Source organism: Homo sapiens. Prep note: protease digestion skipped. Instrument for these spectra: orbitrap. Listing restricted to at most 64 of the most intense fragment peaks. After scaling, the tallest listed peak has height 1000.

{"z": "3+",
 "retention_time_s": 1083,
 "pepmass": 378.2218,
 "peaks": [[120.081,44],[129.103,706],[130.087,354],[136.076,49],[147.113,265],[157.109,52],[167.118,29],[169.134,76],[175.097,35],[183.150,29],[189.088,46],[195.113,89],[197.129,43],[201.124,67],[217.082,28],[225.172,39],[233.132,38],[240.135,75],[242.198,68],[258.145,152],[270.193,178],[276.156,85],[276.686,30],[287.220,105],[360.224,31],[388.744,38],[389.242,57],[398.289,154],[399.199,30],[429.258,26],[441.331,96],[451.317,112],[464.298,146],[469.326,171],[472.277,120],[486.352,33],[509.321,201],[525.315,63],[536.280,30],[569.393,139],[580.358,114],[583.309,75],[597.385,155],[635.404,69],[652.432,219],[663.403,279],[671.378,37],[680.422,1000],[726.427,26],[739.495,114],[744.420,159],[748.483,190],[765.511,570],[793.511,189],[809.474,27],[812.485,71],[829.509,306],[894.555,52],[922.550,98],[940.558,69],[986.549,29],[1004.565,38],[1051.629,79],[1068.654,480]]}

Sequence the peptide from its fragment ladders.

With a charge of 3+, the precursor at m/z 378.2218 amounts to 1131.644 Da as a neutral molecule.

We read the y series from the C-terminus, starting from water plus a proton (19.018):
y1 147.113: +128.095 = K
y2 276.156: +129.043 = E
y3 389.242: +113.086 = L/I
y4 536.280: +147.038 = M(+15.99)
Beyond the last y ion, up to the whole peptide (MH+): 596.37 = an open gap

The b ions, taken from the N-terminus, build up from a proton (1.007):
b2 270.193: +269.186 = a gap, perhaps L/I + R
b3 398.289: +128.096 = K
b4 469.326: +71.037 = A
b5 597.385: +128.059 = Q
b6 744.420: +147.035 = M(+15.99)
b8 986.549: +242.129 = a gap, perhaps E + L/I, or K + N
Subtract the last b ion from the whole peptide (MH+, less water): 128.09 = K

Partial sequence: [269.186]KAQM[+15.9949]LEK. Leu and Ile weigh the same, so both are written L.

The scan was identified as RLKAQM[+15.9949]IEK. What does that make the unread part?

RL accounts for the 269.186 gap (calc. 269.185).
Peptide mass: 1131.643 Da (calculated).

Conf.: 0.99
Fragment annotation: {"y1": 147.113, "y2": 276.156, "y3": 389.242, "y4": 536.280, "b2": 270.193, "b3": 398.289, "b4": 469.326, "b5": 597.385, "b6": 744.420, "b7^2": 429.258, "b8": 986.549, "y1-H2O": 129.103, "y1-NH3": 130.087, "y2-H2O": 258.145, "y4-CH4SO": 472.277, "y6-CH4SO": 671.378, "b4-H2O": 451.317, "b5-NH3": 580.358, "b6-CH4SO": 680.422, "b7-CH4SO": 793.511, "b8-CH4SO": 922.550, "a2": 242.198, "a4": 441.331, "a5": 569.393}